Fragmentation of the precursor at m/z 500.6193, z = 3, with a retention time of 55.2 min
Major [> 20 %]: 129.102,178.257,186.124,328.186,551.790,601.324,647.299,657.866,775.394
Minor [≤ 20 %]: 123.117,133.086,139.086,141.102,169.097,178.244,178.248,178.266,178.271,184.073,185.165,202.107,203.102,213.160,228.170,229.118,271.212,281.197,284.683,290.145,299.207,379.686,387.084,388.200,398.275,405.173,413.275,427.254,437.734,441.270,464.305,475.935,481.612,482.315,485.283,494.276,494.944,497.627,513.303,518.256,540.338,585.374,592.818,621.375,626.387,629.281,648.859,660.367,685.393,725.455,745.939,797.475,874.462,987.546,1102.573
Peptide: GKIVDLVKELDRD - 0.99
Mods: none
Formula: C65H114N18O22
Bond coverage: 11 of 12
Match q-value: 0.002
Protein's organism: Homo sapiens
Observed mass: 1498.836 Da
Residues the ladder does not order: R12-D13
Matched peaks: 290.145 [y2 +RD] | 405.173 [y3 +D] | 518.256 [y4 +L] | 647.299 [y5 +E] | 775.394 [y6 +K] | 388.200 [y6(2+)] | 874.462 [y7 +V] | 437.734 [y7(2+)] | 987.546 [y8 +L] | 494.276 [y8(2+)] | 1102.573 [y9 +D] | 551.790 [y9(2+)] | 601.324 [y10(2+) +V] | 657.866 [y11(2+) +I] | 481.612 [y12(3+) +K] | 186.124 [b2 +GK] | 299.207 [b3 +I] | 398.275 [b4 +V] | 513.303 [b5 +D] | 626.387 [b6 +L] | 725.455 [b7 +V] | 379.686 [y6-NH3(2+)] | 648.859 [y11-H2O(2+)] | 169.097 [b2-NH3] | 281.197 [b3-H2O] | 141.102 [b3-H2O(2+)] | 271.212 [a3] | 494.944 [p-NH3(3+)] | 185.165 [int IV-CO] | 213.160 [int IV] | 228.170 [int VK] | 229.118 [int DL] | 328.186 [int IVD] | 427.254 [int VDLV] | 441.270 [int IVDL]

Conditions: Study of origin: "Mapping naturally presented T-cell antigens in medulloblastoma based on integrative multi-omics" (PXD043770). Organism: Homo sapiens. Experimental condition: material: brain tumor tissue; clinical group: medulloblastoma; extract: HLA class II immunoprecipitation (Tü39 and L243). Digestion enzyme: none used. Which instrument and fragmentation? Orbitrap Fusion Lumos and HCD.